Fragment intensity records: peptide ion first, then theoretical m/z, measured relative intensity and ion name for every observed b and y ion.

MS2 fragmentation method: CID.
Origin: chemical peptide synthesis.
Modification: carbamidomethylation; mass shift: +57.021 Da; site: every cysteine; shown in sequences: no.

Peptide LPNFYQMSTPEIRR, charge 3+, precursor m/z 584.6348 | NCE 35
175.119;1 [y1],
211.144;3 [b2],
222.656;3 [y3++],
287.177;1 [y4++],
325.187;2 [b3],
331.220;1 [y2],
335.703;3 [y5++],
386.227;3 [y6++],
429.743;4 [y7++],
444.304;4 [y3],
472.255;4 [b4],
495.263;10 [y8++],
559.293;20 [y9++],
573.347;11 [y4],
635.319;3 [b5],
640.824;32 [y10++],
670.399;4 [y5],
714.359;45 [y11++],
763.377;5 [b6],
771.380;100 [y12++],
771.447;100 [y6],
789.393;5 [b13++],
819.906;52 [y13++],
858.479;1 [y7],
981.450;1 [b8],
989.520;1 [y8],
1082.498;1 [b9],
1117.578;1 [y9],
1179.550;1 [b10],
1308.593;1 [b11]

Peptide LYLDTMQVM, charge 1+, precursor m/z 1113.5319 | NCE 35
377.185;1 [y3],
390.239;1 [b3],
505.266;4 [b4],
508.226;1 [y4],
606.313;4 [b5],
609.273;1 [y5],
724.300;1 [y6],
737.354;16 [b6],
837.384;5 [y7],
865.412;28 [b7],
964.481;100 [b8],
1000.448;1 [y8]

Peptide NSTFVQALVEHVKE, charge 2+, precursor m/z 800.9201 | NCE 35
276.155;25 [y2],
303.130;5 [b3],
375.224;17 [y3],
427.243;2 [y7++],
450.198;7 [b4],
512.283;43 [y4],
549.267;15 [b5],
576.325;10 [y10++],
613.812;13 [b11++],
641.325;90 [y5],
649.859;27 [y11++],
663.346;14 [b12++],
677.325;28 [b6],
700.383;61 [y12++],
727.394;100 [b13++],
740.394;95 [y6],
743.899;28 [y13++],
748.362;41 [b7],
853.478;66 [y7],
861.446;20 [b8],
924.515;84 [y8],
960.515;26 [b9],
1052.573;91 [y9],
1089.557;17 [b10],
1151.642;75 [y10],
1226.616;30 [b11],
1298.710;41 [y11],
1325.685;87 [b12],
1399.758;10 [y12],
1453.780;1 [b13]